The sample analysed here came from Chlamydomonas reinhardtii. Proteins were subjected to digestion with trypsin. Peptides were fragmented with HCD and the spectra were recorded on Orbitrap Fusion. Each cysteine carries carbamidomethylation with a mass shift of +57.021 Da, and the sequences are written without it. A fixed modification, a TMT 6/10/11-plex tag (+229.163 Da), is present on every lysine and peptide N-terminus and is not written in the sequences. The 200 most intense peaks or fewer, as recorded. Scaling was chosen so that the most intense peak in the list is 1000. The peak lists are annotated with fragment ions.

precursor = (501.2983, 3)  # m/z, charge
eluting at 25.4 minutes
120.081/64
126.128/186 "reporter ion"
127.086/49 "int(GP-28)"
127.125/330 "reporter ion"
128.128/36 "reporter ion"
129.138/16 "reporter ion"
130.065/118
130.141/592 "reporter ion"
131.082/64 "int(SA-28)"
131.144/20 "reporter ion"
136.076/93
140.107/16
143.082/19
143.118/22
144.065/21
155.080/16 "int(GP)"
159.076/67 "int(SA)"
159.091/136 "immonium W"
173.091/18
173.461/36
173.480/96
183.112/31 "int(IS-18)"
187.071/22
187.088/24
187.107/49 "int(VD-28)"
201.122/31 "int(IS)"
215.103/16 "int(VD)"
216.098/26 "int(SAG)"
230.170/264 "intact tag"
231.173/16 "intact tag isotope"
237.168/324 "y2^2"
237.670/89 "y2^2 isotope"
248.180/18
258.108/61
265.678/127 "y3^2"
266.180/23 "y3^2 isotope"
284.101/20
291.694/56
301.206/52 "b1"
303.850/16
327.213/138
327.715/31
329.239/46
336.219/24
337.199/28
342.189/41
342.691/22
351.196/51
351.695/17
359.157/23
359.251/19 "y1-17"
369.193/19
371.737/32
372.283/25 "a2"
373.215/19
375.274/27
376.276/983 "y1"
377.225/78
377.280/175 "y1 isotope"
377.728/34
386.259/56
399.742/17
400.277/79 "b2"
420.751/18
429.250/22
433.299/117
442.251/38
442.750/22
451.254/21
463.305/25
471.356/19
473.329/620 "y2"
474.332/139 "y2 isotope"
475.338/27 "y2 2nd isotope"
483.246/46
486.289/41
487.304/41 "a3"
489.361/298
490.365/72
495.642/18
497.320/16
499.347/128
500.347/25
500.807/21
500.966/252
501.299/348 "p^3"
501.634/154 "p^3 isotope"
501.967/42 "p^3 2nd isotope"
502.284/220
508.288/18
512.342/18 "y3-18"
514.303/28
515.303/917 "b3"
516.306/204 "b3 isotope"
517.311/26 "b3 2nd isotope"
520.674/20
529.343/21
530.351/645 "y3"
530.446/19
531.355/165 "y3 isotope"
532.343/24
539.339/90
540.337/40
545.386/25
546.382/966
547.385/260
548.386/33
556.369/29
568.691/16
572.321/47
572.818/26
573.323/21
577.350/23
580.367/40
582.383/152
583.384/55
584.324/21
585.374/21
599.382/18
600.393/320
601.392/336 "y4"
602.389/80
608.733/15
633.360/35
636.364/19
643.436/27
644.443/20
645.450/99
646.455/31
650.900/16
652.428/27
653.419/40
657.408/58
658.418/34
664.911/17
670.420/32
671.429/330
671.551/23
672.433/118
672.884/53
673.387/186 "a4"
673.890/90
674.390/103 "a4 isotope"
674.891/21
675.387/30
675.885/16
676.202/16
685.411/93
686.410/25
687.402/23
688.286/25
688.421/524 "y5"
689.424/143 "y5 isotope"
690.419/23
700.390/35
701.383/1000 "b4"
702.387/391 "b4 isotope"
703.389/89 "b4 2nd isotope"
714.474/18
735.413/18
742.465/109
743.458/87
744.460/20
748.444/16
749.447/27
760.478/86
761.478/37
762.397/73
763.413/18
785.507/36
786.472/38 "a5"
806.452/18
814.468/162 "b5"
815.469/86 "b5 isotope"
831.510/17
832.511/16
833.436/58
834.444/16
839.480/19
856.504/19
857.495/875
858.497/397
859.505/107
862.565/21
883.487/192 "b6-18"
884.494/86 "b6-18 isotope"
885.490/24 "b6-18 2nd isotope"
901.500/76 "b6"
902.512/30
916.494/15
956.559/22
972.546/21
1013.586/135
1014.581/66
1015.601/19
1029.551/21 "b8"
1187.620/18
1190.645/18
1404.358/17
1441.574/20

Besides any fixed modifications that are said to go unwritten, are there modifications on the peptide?
No modifications to list.

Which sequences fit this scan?
AVDWISAGPK
P(correct): 0.99